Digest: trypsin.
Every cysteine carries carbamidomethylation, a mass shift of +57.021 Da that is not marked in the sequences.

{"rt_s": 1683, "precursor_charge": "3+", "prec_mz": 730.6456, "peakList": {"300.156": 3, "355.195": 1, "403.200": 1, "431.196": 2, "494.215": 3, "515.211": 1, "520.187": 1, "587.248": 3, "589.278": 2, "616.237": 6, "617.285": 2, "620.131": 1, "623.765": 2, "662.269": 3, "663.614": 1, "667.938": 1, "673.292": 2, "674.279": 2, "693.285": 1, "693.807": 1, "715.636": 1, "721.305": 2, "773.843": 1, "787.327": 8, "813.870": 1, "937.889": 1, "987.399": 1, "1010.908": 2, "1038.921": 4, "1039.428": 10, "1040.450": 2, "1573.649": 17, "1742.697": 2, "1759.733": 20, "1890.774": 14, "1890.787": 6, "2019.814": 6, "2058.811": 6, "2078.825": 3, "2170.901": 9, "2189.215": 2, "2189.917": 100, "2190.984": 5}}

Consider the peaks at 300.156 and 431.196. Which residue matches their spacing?
Gap: 131.040 | Match: methionine (M) | Residue mass: 131.040

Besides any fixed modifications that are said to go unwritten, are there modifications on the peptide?
Yes (phosphorylation on Y16).

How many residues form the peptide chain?
A total of 18 residues.

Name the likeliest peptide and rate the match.
  LGEMWNNTAADDKQPY(+79.97)EK, very high, 99%

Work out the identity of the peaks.
2189.92 (precursor), 1759.73 (y14), 1573.65 (y13), 1890.77 (y15), 1039.43 (y17++ 13C), 787.33 (y13++), 2058.81 (y17-H2O), 616.24 (y4), 2019.81 (y16), 1038.92 (y17++), 494.22 (y7++), 300.16 (b3), 587.25 (y9++), 431.20 (b4), 617.29 (b5), 1742.70 (y14-NH3), 589.28 (a5), 673.29 (y11++), 721.31 (y12-H2O++), 403.20 (a4)

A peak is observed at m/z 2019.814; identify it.
The peak at m/z 2019.814 is y16: the last 16 residues (EMWNNTAADDKQPYEK), charge 1+.

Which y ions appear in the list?
y4, y7, y9, y11, y13, y14, y15, y16 and y17.

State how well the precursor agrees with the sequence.
The m/z calculates to 730.6452, so the error is +0.6 ppm.

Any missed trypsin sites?
1 found, after K13.